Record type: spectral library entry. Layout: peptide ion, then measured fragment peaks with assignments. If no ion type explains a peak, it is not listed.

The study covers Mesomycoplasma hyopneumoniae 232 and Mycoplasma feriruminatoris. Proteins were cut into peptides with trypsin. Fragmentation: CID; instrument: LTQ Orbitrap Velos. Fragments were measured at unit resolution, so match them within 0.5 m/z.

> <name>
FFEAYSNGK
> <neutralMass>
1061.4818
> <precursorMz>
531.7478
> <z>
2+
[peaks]
267.15 : 44 <a2>
295.16 : 28 <b2>
318.22 : 2 <y3>
405.23 : 16 <y4>
424.18 : 12 <b3>
458.36 : 5 <y8^2+>
495.34 : 12 <b4>
496.36 : 4 <b4 13C>
568.33 : 28 <y5>
569.29 : 5 <y5 13C>
639.36 : 42 <y6>
658.33 : 5 <b5>
750.35 : 6 <y7-18>
768.40 : 100 <y7>
769.39 : 22 <y7 13C>
915.53 : 5 <y8>
Reliability: 99%

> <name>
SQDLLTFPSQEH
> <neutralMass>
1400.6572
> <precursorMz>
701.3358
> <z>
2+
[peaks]
331.08 : 14 <b3>
416.20 : 4 <a4>
426.25 : 5 <b4-18>
444.22 : 9 <b4>
500.19 : 5 <y4>
527.24 : 5 <y9-18^2+>
529.30 : 7 <a5>
539.28 : 8 <b5-18>
557.29 : 14 <b5>
579.22 : 5 <y5-18>
597.27 : 100 <y5>
598.24 : 22 <y5 13C>
640.34 : 10 <b6-18>
658.35 : 16 <b6>
659.43 : 5 <b6 13C>
726.36 : 3 <y6-18>
744.32 : 56 <y6>
745.34 : 15 <y6 13C>
787.37 : 28 <b7-18>
805.38 : 18 <b7>
806.44 : 6 <b7 13C>
845.37 : 75 <y7>
846.38 : 22 <y7 13C>
940.44 : 4 <y8-18>
958.46 : 25 <y8>
959.48 : 9 <y8 13C>
1071.57 : 4 <y9>
1186.59 : 10 <y10>
1187.58 : 5 <y10 13C>
Reliability: 99%

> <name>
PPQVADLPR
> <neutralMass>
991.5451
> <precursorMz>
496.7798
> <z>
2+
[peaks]
295.23 : 20 <a3>
323.10 : 100 <b3>
385.26 : 23 <y3>
390.65 : 6 <y7-18^2+>
448.38 : 31 <y8^2+>
571.27 : 12 <y5>
608.37 : 17 <b6>
609.42 : 4 <b6 13C>
670.39 : 16 <y6>
721.24 : 21 <b7>
895.50 : 5 <y8>
Reliability: 99%